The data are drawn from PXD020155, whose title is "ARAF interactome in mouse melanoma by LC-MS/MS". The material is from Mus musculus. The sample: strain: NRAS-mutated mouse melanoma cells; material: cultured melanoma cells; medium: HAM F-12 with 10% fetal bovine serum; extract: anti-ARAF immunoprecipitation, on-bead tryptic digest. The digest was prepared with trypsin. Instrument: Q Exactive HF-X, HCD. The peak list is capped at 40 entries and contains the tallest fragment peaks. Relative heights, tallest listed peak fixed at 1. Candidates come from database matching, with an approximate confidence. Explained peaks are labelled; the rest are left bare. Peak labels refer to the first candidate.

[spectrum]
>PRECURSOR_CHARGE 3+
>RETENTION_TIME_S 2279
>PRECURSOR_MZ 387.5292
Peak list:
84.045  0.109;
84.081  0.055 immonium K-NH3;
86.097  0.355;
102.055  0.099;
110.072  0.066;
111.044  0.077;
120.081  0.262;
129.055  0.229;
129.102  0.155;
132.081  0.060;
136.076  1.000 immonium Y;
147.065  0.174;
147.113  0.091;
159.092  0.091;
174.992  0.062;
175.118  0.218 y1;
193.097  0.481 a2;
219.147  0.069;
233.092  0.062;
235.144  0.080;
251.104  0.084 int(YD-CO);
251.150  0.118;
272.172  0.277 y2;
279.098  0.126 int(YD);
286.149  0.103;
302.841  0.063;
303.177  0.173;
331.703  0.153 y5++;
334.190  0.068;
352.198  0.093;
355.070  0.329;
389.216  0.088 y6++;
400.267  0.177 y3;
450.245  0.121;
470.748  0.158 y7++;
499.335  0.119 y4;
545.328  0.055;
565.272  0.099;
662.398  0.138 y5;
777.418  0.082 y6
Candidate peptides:
* GYYDYVKPR | 99%
Molecular formula: C55H77N13O15 | Monoisotopic mass: 1159.5662 Da | Precursor error: -0.4 ppm | From protein: 2-oxoglutarate dehydrogenase complex component E1 (Ogdh, Q60597) | Protein positions: 964-972 | Precursor neutral mass: 1159.566 Da | Specificity: one end was not made by the enzyme | Stretches of unproven order: G1-Y2